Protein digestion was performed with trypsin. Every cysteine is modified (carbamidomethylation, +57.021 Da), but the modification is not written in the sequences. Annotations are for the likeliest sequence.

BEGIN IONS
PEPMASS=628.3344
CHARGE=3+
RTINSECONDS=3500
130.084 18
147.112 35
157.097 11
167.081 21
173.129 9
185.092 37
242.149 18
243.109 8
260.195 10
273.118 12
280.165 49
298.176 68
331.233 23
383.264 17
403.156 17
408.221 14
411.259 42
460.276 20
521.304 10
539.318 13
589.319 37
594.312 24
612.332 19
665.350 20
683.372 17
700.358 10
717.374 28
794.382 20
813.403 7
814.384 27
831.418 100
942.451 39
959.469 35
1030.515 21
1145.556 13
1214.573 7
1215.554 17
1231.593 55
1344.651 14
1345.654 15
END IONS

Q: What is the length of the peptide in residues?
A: 18 residues in total.

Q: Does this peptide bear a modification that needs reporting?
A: Nope.

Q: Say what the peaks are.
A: y(1) +K 147.112 | y(2) +L 260.195 | y(3) +A 331.233 | y(4) +E 460.276 | y(5) +E 589.319 | y(6) +Q 717.374 | y(7) +N 831.418 | y(8) +Q 959.469 | y(9) +A 1030.515 | y(11) +SN 1231.593 | b(3) +AGI 242.149 | b(6) +PSI 539.318 | y(1)-NH3 130.084 | y(6)-NH3 700.358 | y(7)-H2O 813.403 | y(7)-NH3 814.384 | y(8)-NH3 942.451 | y(11)-NH3 1214.573 | b(5)-H2O 408.221 | b(6)-H2O 521.304 | internal PS-CO 157.097 | internal PS-H2O 167.081 | internal PS 185.092 | internal QN 243.109 | internal SNA 273.118 | internal IPS-H2O 280.165 | internal IPS 298.176 | internal IPSI 411.259 | internal PSIISN 612.332

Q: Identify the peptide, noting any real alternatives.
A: AGIPSIISNAQNQEEALK
Confidence: secure

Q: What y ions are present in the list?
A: y1, y2, y3, y4, y5, y6, y7, y8, y9 and y11.